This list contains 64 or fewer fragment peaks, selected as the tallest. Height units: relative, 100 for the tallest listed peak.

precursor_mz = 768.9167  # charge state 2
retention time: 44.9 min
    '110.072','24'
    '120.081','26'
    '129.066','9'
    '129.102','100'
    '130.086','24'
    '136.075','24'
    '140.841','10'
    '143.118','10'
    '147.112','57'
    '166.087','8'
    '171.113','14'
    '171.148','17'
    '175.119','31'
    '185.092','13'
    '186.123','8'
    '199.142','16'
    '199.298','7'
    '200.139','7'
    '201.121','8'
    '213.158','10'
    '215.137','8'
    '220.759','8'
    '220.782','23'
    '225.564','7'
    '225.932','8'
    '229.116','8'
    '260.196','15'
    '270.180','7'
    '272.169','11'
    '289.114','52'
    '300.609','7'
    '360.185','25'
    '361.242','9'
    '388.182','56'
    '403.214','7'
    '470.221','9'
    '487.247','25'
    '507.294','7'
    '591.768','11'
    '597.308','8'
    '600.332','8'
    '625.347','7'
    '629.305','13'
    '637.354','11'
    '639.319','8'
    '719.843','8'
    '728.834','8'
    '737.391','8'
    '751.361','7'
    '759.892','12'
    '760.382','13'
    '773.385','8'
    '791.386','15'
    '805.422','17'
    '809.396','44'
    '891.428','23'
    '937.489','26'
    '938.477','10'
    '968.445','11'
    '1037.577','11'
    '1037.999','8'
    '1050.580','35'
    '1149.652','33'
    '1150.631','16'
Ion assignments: y_1 +K at 147.112; y_2 +I at 260.196; y_3 +T at 361.242; y_5 +FE at 637.354; y_7 +GD at 809.396; y_8 +K at 937.489; y_9 +I at 1050.580; y_10 +V at 1149.652; b_3 +SSN at 289.114; b_4 +V at 388.182; b_5 +V at 487.247; b_6 +I at 600.332; b_12++ at 639.319; y_1-H2O at 129.102; y_1-NH3 at 130.086; y_7-H2O at 791.386; b_5-NH3 at 470.221; a_4 at 360.185; int. VV-CO at 171.148; int. KG at 186.123; int. VV at 199.142; int. VI at 213.158; int. TI at 215.137; imm F at 120.081
Assignment: SSNVVIKGDFETIK (0.99)
Mods: none
Monoisotopic mass: 1535.8195 Da
Precursor error: -0.4 ppm
Cleavages seen: 9 of 13
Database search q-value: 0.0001
Observed mass: 1535.819 Da
Residues the ladder does not order: S1-N3, G8-D9, F10-E11

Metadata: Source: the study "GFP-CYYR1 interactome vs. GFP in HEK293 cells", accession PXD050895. The biological source of the sample is Homo sapiens. Sample details: strain: HEK293; material: cell lysate; extract: GFP-Trap affinity pull-down. Protein cleavage by trypsin. Fragmentation: HCD; instrument: Q Exactive HF-X.